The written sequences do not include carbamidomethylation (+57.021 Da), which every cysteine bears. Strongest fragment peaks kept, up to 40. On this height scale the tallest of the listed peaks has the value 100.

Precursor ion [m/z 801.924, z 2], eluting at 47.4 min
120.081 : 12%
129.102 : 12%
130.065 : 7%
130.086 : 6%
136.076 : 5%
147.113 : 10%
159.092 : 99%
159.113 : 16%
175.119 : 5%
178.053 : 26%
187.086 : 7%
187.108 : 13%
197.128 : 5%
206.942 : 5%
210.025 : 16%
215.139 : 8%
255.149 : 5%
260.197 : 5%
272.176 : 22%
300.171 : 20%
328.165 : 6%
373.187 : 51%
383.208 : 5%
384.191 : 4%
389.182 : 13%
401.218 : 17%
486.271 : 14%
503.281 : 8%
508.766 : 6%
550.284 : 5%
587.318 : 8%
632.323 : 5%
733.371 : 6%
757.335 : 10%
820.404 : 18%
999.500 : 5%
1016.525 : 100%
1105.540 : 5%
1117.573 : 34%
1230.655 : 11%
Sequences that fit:
1) SVWLTPVSTENEIK	very strong
PTMs: none | Chemical formula: C72H115N17O24 | Monoisotopic mass: 1601.8301 Da | Share of listed intensity explained: 80% | Bond coverage: 10 of 13 | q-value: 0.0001 | From protein: Oocyte-secreted protein 2 (OOSP2, Q86WS3) | Position in protein: 118-131 | Species: Homo sapiens | Measured neutral mass: 1601.833 Da
Fragment matches:
ion	m/z
y1-18	129.102
y1-17	130.086
y1	147.113
imm(W)	159.092
a2	159.113
b2	187.108
int PV	197.128
int LT	215.139
y2	260.197
int WL-28	272.176
int WL	300.171
b3	373.187
int WLT-18	383.208
int WLT	401.218
b4	486.271
y4	503.281
y9^2	508.766
y10-18^2	550.284
b5	587.318
y5	632.323
y6	733.371
y7	820.404
y9-17	999.500
y9	1016.525
y10	1117.573
y11	1230.655

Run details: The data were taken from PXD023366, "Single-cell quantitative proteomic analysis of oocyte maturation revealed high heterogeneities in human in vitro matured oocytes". Species sampled: Homo sapiens. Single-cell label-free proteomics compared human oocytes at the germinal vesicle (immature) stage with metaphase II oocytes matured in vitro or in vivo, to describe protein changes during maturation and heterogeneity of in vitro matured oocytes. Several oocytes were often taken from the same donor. Sample conditions: material: oocyte (single cell); time: germinal vesicle stage; treatment: none (immature). Protease: trypsin. MS instrument: Q Exactive HF | fragmentation: HCD.